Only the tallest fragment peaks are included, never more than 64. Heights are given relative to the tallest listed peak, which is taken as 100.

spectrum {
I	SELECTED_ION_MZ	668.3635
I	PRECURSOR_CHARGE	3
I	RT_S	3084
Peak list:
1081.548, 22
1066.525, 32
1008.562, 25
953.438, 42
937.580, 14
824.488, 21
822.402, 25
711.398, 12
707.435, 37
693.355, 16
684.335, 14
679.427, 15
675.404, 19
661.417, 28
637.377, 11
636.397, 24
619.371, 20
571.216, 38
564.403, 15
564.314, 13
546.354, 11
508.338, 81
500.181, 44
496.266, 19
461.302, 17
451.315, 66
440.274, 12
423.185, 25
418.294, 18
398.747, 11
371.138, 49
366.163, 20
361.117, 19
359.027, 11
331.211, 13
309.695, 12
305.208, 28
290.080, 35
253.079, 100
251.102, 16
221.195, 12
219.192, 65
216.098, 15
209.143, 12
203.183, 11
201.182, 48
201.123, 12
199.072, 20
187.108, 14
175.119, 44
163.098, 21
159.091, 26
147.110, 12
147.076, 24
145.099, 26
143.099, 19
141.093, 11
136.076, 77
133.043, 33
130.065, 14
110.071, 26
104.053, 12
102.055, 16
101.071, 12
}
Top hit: IK(itraq8)DYLLMEEEFIR, probability 99%
Molecular formula: C85[13C]7H147N20[15N]O26S
Theoretical neutral mass: 2002.0752 Da
Bonds covered: 8 of 12
Taxon: Penaeus vannamei
Precursor neutral mass: 2002.069 Da
Stretches of unproven order: I1-D3, E10-I12
Explained peaks:
* 136.08 = imm(Y)
* 175.12 = y1+
* 953.44 = y7+
* 1066.53 = y8+
* 661.42 = b3+
* 822.40 = y6+
* 824.49 = b4+
* 693.36 = y5+
* 102.06 = imm(E)
* 937.58 = b5+
* 331.21 = b3++
* 564.31 = y4+
* 711.40 = b9-H2O++
* 104.05 = imm(M)

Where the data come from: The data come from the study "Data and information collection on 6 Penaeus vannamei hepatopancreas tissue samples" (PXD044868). The sample material stems from Penaeus vannamei. Experimental condition: material: hepatopancreas; treatment: white spot syndrome virus infection; time: 12 h post infection. The protease here was trypsin. The measurements were made on Q Exactive HF.